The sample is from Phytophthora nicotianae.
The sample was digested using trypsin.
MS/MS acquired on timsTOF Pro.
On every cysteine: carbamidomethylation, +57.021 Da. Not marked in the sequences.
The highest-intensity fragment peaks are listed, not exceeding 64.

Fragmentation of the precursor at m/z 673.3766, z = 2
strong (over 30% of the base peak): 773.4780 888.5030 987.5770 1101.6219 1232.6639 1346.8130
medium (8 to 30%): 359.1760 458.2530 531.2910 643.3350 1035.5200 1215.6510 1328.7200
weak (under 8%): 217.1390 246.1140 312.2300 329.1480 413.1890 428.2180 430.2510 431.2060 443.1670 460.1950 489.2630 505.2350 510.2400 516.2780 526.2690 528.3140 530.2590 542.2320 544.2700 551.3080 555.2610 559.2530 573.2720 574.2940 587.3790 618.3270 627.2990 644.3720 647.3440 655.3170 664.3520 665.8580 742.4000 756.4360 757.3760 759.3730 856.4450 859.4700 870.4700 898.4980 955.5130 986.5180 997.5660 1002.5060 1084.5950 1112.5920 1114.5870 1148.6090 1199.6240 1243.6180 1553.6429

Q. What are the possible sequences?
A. IMNVDVSEIVVK
P(correct): 99%

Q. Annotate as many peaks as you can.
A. a2+ = 217.1390, internal IVV = 312.2300, internal NVD = 329.1480, b3+ = 359.1760, internal NVDV = 428.2180, y10++ = 551.3080, b5-H2O+ = 555.2610, b5+ = 573.2720, y5+ = 587.3790, b6-NH3+ = 655.3170, b7+ = 759.3730, y7+ = 773.4780, y8+ = 888.5030, y9+ = 987.5770, y10-NH3+ = 1084.5950, y10+ = 1101.6219, b11+ = 1199.6240, y11+ = 1232.6639

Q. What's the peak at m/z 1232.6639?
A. m/z 1232.6639 is due to y11+, that is, the last 11 residues (MNVDVSEIVVK), charge 1+.

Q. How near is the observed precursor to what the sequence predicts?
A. Theoretical m/z = 673.3734, thus error = +4.7 ppm.